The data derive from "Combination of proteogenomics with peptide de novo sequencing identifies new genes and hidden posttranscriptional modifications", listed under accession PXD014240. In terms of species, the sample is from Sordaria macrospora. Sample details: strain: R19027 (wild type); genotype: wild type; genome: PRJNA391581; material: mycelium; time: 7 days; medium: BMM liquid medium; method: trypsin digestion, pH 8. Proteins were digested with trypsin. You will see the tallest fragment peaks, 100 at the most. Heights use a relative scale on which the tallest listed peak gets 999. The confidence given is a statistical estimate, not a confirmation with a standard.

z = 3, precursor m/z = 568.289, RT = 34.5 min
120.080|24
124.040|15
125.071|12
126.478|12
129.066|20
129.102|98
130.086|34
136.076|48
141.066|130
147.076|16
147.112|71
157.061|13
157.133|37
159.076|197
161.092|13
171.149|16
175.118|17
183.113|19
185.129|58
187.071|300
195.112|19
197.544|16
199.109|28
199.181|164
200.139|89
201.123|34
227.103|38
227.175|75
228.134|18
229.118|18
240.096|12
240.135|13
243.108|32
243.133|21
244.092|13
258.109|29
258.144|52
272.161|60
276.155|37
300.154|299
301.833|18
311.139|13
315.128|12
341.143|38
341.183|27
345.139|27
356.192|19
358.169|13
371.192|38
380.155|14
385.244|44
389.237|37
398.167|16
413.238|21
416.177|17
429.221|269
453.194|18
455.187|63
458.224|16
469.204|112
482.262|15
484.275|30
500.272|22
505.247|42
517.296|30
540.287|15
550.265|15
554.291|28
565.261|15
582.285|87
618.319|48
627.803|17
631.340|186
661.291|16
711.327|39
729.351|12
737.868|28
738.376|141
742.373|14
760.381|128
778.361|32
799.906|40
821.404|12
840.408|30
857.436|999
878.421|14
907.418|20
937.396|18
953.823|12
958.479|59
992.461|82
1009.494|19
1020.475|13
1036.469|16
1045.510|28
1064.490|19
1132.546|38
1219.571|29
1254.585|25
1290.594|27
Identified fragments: 147.112 y1+; 276.155 y2+; 389.237 y3+; 517.296 y4+; 631.340 y5+; 760.381 y6+; 857.436 y7+; 429.221 y7++; 958.479 y8+; 1045.510 y9+; 1132.546 y10+; 1219.571 y11+; 187.071 b2+; 300.154 b3+; 413.238 b4+; 484.275 b5+; 129.102 y1-H2O+; 130.086 y1-NH3+; 258.144 y2-H2O+; 500.272 y4-NH3+; 742.373 y6-H2O+; 840.408 y7-NH3+; 159.076 a2+; 272.161 a3+; 385.244 a4+; 157.133 internal-IA-CO; 185.129 internal-IA; 199.109 internal-TP; 199.181 internal-LI-CO; 227.103 internal-PE; 227.175 internal-LI; 243.108 internal-NQ; 243.133 internal-EL; 244.092 internal-EN; 341.143 internal-PEN; 356.192 internal-NQI; 371.192 internal-QIE; 469.204 internal-PENQ; 582.285 internal-PENQI; 711.327 internal-PENQIE
Hits:
  GELIASSSTPENQIEK: high
Modifications: none; Calculated mass: 1701.8421 Da; Backbone bonds with an ion: 14 of 15; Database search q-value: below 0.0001; Species: Sordaria macrospora; Measured neutral mass: 1701.845 Da